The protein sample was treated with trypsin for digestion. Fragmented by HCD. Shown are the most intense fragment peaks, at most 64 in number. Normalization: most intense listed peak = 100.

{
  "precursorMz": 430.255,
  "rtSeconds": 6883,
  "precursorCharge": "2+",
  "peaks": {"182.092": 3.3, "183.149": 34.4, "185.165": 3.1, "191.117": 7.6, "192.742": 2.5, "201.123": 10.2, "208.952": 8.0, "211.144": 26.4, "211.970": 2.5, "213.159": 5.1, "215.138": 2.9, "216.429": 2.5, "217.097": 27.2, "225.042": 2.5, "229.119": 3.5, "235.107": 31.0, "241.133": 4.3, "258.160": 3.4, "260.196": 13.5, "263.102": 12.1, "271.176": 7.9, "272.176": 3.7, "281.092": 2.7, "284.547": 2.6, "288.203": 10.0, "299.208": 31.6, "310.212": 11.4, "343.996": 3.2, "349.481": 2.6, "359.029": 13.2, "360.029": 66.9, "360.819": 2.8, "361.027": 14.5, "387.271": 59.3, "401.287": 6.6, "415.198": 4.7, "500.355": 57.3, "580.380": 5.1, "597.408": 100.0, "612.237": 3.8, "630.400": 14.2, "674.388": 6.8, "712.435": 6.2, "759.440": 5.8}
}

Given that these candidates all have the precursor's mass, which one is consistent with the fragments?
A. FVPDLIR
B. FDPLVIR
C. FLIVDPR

B = FDPLVIR. Per candidate, the matched b and y ions number 3 for A, 7 for B and 2 for C.

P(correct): 99%
Fragment ions: 288.20 [y2]; 387.27 [y3]; 500.36 [y4]; 597.41 [y5]; 299.21 [y5 2+]; 712.44 [y6]; 263.10 [b2]; 271.18 [y2-NH3]; 580.38 [y5-NH3]; 235.11 [a2]; 183.15 [PL-CO internal]; 185.17 [LV-CO internal]; 211.14 [PL internal]; 213.16 [LV internal]; 310.21 [PLV internal]